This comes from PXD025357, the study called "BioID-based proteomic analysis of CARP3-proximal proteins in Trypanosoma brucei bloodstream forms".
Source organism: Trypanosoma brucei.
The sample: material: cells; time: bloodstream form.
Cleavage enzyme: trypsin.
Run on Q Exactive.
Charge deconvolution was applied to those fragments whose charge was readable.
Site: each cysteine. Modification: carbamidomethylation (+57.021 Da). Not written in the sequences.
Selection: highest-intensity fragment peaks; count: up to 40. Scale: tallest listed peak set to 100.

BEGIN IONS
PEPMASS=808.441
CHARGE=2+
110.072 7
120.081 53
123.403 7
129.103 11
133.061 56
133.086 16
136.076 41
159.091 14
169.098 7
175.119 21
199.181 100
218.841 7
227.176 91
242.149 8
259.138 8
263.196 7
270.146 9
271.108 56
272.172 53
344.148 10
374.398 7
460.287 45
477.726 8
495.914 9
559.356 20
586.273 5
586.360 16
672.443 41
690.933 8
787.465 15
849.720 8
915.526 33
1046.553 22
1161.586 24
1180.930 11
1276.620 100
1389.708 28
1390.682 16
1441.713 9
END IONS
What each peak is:
- 175.12: y1+
- 460.29: y4+
- 559.36: y5+
- 672.44: y6+
- 787.47: y7+
- 915.53: y8+
- 1046.55: y9+
- 1161.59: y10+
- 1276.62: y11+
- 1389.71: y12+
- 227.18: b2+
- 259.14: y2-NH3+
- 199.18: a2+
- 344.15: int(LDD)
Top hit: LLLDDMQDLVALTR - 0.99
Mods: none; Calculated monoisotopic mass: 1614.8651 Da; Intensity explained: 55%; Bond coverage: 10 of 13; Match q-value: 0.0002; Taxon: Trypanosoma brucei